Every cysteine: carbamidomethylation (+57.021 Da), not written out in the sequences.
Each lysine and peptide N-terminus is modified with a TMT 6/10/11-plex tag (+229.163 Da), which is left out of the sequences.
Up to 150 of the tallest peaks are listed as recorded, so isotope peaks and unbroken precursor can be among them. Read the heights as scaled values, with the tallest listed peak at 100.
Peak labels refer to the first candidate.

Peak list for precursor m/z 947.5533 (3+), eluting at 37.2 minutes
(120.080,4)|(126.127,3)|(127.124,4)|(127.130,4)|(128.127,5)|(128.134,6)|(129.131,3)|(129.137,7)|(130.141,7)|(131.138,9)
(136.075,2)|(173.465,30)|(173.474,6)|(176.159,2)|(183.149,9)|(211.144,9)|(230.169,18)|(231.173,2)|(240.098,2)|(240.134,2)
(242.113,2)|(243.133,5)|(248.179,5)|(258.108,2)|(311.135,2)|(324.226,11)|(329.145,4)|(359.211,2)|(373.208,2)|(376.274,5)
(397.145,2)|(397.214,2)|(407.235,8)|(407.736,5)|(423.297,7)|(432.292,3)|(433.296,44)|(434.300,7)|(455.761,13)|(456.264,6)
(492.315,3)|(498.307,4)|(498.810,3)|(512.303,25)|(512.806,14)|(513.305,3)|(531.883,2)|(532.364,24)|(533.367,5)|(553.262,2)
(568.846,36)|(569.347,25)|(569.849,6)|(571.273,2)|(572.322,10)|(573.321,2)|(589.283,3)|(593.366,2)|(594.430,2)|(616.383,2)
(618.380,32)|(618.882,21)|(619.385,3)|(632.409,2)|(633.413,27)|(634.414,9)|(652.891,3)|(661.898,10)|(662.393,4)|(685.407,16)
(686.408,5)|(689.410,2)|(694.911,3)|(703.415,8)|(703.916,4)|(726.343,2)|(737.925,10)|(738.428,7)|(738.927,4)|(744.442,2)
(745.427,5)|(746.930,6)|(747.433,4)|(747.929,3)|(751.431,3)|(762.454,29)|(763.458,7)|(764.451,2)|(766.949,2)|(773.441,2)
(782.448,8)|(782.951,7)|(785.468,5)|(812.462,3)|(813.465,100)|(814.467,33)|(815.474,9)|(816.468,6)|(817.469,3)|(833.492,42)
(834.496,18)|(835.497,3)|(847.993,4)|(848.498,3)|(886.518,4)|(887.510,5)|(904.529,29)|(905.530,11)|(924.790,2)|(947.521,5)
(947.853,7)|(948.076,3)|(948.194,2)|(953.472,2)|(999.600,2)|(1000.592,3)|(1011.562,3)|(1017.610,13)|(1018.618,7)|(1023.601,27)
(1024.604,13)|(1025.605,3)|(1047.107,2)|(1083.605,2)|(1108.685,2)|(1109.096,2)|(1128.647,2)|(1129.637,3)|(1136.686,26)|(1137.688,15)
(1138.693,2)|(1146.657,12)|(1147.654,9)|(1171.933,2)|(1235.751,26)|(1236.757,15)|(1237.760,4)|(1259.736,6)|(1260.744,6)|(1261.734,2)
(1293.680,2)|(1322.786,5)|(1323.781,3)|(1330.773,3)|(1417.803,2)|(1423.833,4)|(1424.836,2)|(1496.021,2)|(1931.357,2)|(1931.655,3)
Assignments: none made
Top candidate: unassigned

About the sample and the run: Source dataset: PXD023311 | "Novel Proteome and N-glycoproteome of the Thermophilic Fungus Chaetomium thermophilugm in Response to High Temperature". Derived from Thermochaetoides thermophila. Sample details: strain: CGMCC 3.17990; material: mycelium; medium: CCM medium; time: 3 days growth; temperature: 30, 50 and 55 °C mixed in one TMT set; fraction: 9. Proteolysis: trypsin. Spectra from Q Exactive Plus, fragmentation method HCD.